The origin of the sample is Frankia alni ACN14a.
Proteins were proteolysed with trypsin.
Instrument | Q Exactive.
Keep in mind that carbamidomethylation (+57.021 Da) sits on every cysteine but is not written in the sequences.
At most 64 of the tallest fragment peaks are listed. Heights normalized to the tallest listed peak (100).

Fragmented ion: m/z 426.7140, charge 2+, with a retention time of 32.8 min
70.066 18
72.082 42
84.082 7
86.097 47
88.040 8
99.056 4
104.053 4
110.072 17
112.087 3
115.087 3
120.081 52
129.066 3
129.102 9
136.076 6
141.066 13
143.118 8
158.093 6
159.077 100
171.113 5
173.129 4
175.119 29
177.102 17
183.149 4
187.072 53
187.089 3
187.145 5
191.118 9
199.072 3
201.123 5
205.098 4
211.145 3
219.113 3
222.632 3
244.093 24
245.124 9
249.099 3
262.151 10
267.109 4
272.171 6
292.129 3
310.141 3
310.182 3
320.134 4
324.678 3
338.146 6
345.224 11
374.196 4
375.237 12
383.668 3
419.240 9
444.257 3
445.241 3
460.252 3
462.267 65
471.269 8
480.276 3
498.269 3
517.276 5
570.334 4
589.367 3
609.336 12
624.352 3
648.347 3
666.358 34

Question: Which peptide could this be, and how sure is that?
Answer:
1. DAGFSISR (99%)

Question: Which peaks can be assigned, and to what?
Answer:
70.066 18 n/a
72.082 42 n/a
84.082 7 n/a
86.097 47 Imm-L/I
88.040 8 a1
99.056 4 n/a
104.053 4 n/a
110.072 17 n/a
112.087 3 Imm-R-NH3
115.087 3 n/a
120.081 52 Imm-F
129.066 3 internal AG
129.102 9 n/a
136.076 6 n/a
141.066 13 n/a
143.118 8 n/a
158.093 6 y1-NH3
159.077 100 a2
171.113 5 n/a
173.129 4 internal SI-CO
175.119 29 y1
177.102 17 internal GF-CO
183.149 4 n/a
187.072 53 b2
187.089 3 n/a
187.145 5 n/a
191.118 9 n/a
199.072 3 n/a
201.123 5 internal SI
205.098 4 internal GF
211.145 3 n/a
219.113 3 n/a
222.632 3 y4-H2O 2+
244.093 24 b3
245.124 9 y2-NH3
249.099 3 n/a
262.151 10 y2
267.109 4 n/a
272.171 6 n/a
292.129 3 internal GFS
310.141 3 n/a
310.182 3 n/a
320.134 4 n/a
324.678 3 y6-H2O 2+
338.146 6 n/a
345.224 11 n/a
374.196 4 n/a
375.237 12 y3
383.668 3 n/a
419.240 9 n/a
444.257 3 y4-H2O
445.241 3 y4-NH3
460.252 3 n/a
462.267 65 y4
471.269 8 n/a
480.276 3 n/a
498.269 3 n/a
517.276 5 n/a
570.334 4 n/a
589.367 3 n/a
609.336 12 y5
624.352 3 n/a
648.347 3 y6-H2O
666.358 34 y6

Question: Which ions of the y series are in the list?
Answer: y1, y2, y3, y4, y5 and y6.

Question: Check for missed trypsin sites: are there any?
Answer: No missed sites.

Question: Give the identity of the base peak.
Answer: The peak at m/z 159.077 is the ion a2, which here means the first 2 residues (DA), charge 1+, minus CO.